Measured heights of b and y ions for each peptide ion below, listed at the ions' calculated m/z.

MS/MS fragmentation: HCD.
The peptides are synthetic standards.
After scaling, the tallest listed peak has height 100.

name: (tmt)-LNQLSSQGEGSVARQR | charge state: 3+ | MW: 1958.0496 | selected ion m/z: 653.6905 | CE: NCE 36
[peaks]
• 175.119;46 <y1>
• 303.178;11 <y2>
• 343.254;21 <b1>
• 387.222;57 <y7²⁺>
• 457.297;14 <b2>
• 480.254;11 <y9²⁺>
• 530.316;7 <y4>
• 544.284;11 <y10²⁺>
• 585.356;64 <b3>
• 587.800;11 <y11²⁺>
• 629.384;4 <y5>
• 631.316;18 <y12²⁺>
• 687.858;11 <y13²⁺>
• 698.440;43 <b4>
• 751.887;11 <y14²⁺>
• 773.438;14 <y7>
• 785.472;29 <b5>
• 808.909;39 <y15²⁺>
• 828.947;25 <b14²⁺>
• 872.504;14 <b6>
• 892.976;32 <b15²⁺>
• 902.480;100 <y8>
• 959.502;11 <y9>
• 1000.562;7 <b7>
• 1057.584;7 <b8>
• 1186.627;18 <b9>

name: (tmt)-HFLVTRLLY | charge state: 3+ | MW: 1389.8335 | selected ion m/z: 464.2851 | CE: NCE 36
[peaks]
• 182.081;8 <y1>
• 184.118;7 <b1²⁺>
• 257.652;6 <b2²⁺>
• 295.165;1 <y2>
• 314.194;3 <b3²⁺>
• 367.229;100 <b1>
• 492.303;17 <b6²⁺>
• 514.298;58 <b2>
• 548.845;4 <b7²⁺>
• 564.350;4 <y4>
• 605.387;2 <b8²⁺>
• 627.382;13 <b3>
• 665.398;40 <y5>
• 726.450;2 <b4>
• 764.466;53 <y6>
• 877.551;13 <y7>
• 1024.619;2 <y8>

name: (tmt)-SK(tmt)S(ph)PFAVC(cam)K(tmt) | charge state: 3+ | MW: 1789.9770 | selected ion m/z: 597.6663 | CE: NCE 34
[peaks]
• 268.657;3 <y2²⁺>
• 317.202;9 <b1>
• 318.191;2 <y3²⁺>
• 337.734;28 <b2²⁺>
• 376.276;51 <y1>
• 421.233;30 <b3²⁺>
• 475.770;5 <y6²⁺>
• 536.306;72 <y2>
• 543.293;26 <b5²⁺>
• 578.812;21 <b6²⁺>
• 628.346;8 <b7²⁺>
• 635.375;49 <y3>
• 706.412;41 <y4>
• 853.480;8 <y5>
• 950.533;100 <y6>

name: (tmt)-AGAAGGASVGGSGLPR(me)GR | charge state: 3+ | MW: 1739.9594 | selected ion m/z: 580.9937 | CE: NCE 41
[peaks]
• 175.119;20 <y1>
• 232.140;15 <y2>
• 250.159;10 <y4²⁺>
• 301.207;18 <b1>
• 335.211;5 <y6²⁺>
• 358.229;14 <b2>
• 378.727;5 <y7²⁺>
• 407.238;5 <y8²⁺>
• 429.266;35 <b3>
• 435.749;16 <y9²⁺>
• 485.283;12 <y10²⁺>
• 499.310;12 <y4>
• 500.303;34 <b4>
• 528.799;9 <y11²⁺>
• 557.324;29 <b5>
• 564.318;4 <y12²⁺>
• 592.828;5 <y13²⁺>
• 614.346;100 <b6>
• 621.339;10 <y14²⁺>
• 656.858;11 <y15²⁺>
• 669.415;3 <y6>
• 685.383;66 <b7>
• 692.376;5 <y16²⁺>
• 720.887;17 <y17²⁺>
• 755.420;15 <b16²⁺>
• 772.415;66 <b8>
• 813.469;12 <y8>
• 870.490;23 <y9>
• 871.484;14 <b9>
• 928.505;3 <b10>
• 969.559;4 <y10>
• 1056.591;3 <y11>
• 1129.580;4 <b13>
• 1241.671;3 <y14>
• 1242.664;3 <b14>

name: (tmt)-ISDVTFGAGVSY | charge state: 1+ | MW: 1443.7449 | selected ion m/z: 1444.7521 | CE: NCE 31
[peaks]
• 269.113;2 <y2>
• 343.254;18 <b1>
• 430.286;8 <b2>
• 545.313;100 <b3>
• 644.382;42 <b4>
• 700.330;2 <y7>
• 745.429;58 <b5>
• 892.498;33 <b6>
• 949.519;49 <b7>
• 1020.556;39 <b8>
• 1077.578;55 <b9>
• 1176.646;27 <b10>
• 1263.678;11 <b11>

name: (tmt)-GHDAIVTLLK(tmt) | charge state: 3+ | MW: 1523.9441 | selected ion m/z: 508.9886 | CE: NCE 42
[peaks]
• 212.629;21 <b2²⁺>
• 270.142;100 <b3²⁺>
• 287.192;3 <b1>
• 305.661;82 <b4²⁺>
• 362.203;12 <b5²⁺>
• 376.276;44 <y1>
• 424.251;12 <b2>
• 489.360;52 <y2>
• 539.278;48 <b3>
• 602.444;16 <y3>
• 610.315;60 <b4>
• 703.492;23 <y4>
• 723.399;16 <b5>
• 802.560;6 <y5>
• 822.467;2 <b6>

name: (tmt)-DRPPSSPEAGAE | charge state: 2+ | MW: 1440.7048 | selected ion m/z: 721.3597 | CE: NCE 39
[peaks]
• 148.060;52 <y1>
• 219.098;26 <y2>
• 276.119;7 <y3>
• 345.197;24 <b1>
• 347.156;6 <y4>
• 435.238;13 <b6²⁺>
• 483.764;8 <b7²⁺>
• 501.298;20 <b2>
• 548.285;100 <b8²⁺>
• 573.251;11 <y6>
• 583.804;35 <b9²⁺>
• 612.315;83 <b10²⁺>
• 647.833;25 <b11²⁺>
• 660.284;2 <y7>
• 782.436;2 <b5>
• 844.368;1 <y9>
• 869.468;7 <b6>
• 941.421;11 <y10>
• 1095.563;14 <b8>
• 1097.522;9 <y11>
• 1166.600;3 <b9>
• 1223.622;6 <b10>

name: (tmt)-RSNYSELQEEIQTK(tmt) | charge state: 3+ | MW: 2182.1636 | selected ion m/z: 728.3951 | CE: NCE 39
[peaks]
• 193.639;2 <b1²⁺>
• 237.155;2 <b2²⁺>
• 239.165;2 <y2²⁺>
• 375.708;3 <b4²⁺>
• 376.276;63 <y1>
• 386.271;7 <b1>
• 419.224;14 <b5²⁺>
• 473.303;2 <b2>
• 477.323;100 <y2>
• 483.746;100 <b6²⁺>
• 540.288;36 <b7²⁺>
• 604.317;68 <b8²⁺>
• 605.382;75 <y3>
• 668.838;60 <b9²⁺>
• 717.388;1 <y10²⁺>
• 718.466;38 <y4>
• 733.360;49 <b10²⁺>
• 750.410;3 <b4>
• 798.920;1 <y11²⁺>
• 837.442;5 <b5>
• 847.509;19 <y5>
• 853.931;3 <b12²⁺>
• 966.484;33 <b6>
• 976.551;13 <y6>
• 1079.568;12 <b7>
• 1104.610;3 <y7>
• 1207.627;4 <b8>
• 1336.669;4 <b9>
• 1465.712;5 <b10>

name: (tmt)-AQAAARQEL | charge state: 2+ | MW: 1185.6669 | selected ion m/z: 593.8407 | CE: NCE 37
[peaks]
• 132.102;15 <y1>
• 301.207;54 <b1>
• 399.743;100 <b6²⁺>
• 429.266;41 <b2>
• 463.772;30 <b7²⁺>
• 500.303;46 <b3>
• 528.293;67 <b8²⁺>
• 571.340;87 <b4>
• 642.377;69 <b5>
• 687.378;16 <y6>
• 758.416;33 <y7>
• 886.474;42 <y8>

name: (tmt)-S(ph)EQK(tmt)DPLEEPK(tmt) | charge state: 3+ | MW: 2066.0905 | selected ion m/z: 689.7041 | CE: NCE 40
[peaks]
• 237.168;2 <y2²⁺>
• 376.276;29 <y1>
• 397.169;5 <b1>
• 473.328;100 <y2>
• 563.781;21 <b5²⁺>
• 602.371;12 <y3>
• 707.421;2 <y8²⁺>
• 731.414;14 <y4>
• 844.498;4 <y5>
• 941.551;38 <y6>
• 1056.578;2 <y7>

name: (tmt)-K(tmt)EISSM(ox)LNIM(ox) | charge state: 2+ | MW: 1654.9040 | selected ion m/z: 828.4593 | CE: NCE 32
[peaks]
• 166.053;16 <y1>
• 279.137;17 <y2>
• 393.180;3 <y3>
• 502.313;9 <b5²⁺>
• 506.264;1 <y4>
• 575.831;28 <b6²⁺>
• 587.428;5 <b1>
• 632.373;25 <b7²⁺>
• 689.394;100 <b8²⁺>
• 716.471;8 <b2>
• 745.936;29 <b9²⁺>
• 829.555;5 <b3>
• 916.587;5 <b4>
• 1003.619;6 <b5>
• 1150.654;6 <b6>
• 1263.738;4 <b7>
• 1377.781;5 <b8>

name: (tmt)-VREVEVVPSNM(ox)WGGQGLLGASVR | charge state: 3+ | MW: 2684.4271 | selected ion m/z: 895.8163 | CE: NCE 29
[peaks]
• 175.119;14 <y1>
• 274.187;3 <y2>
• 307.695;2 <b3²⁺>
• 329.239;3 <b1>
• 361.219;11 <y3>
• 421.750;29 <b5²⁺>
• 432.257;5 <y4>
• 471.285;34 <b6²⁺>
• 485.340;2 <b2>
• 489.278;34 <y5>
• 520.819;60 <b7²⁺>
• 569.345;9 <b8²⁺>
• 600.828;3 <y12²⁺>
• 602.362;26 <y6>
• 612.861;9 <b9²⁺>
• 614.382;2 <b3>
• 669.883;33 <b10²⁺>
• 715.446;10 <y7>
• 743.400;28 <b11²⁺>
• 772.468;40 <y8>
• 823.409;23 <y16²⁺>
• 836.440;5 <b12²⁺>
• 842.493;30 <b5>
• 864.951;5 <b13²⁺>
• 893.461;3 <b14²⁺>
• 900.526;11 <y9>
• 941.562;41 <b6>
• 957.548;38 <y10>
• 986.001;5 <b16²⁺>
• 1014.569;99 <y11>
• 1040.630;100 <b7>
• 1200.648;48 <y12>
• 1224.715;8 <b9>
• 1338.758;13 <b10>
• 1347.684;5 <y13>
• 1461.727;3 <y14>
• 1485.793;9 <b11>
• 1548.759;4 <y15>
• 1645.812;9 <y16>

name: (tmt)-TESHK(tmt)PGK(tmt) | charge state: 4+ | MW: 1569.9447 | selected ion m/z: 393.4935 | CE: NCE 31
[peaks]
• 265.679;57 <y3²⁺>
• 331.218;6 <b1>
• 342.679;20 <b4²⁺>
• 347.875;9 <b5³⁺>
• 376.276;21 <y1>
• 433.297;51 <y2>
• 444.308;43 <y4²⁺>
• 460.260;26 <b2>
• 521.308;41 <b5²⁺>
• 530.350;100 <y3>
• 547.292;77 <b3>
• 684.351;2 <b4>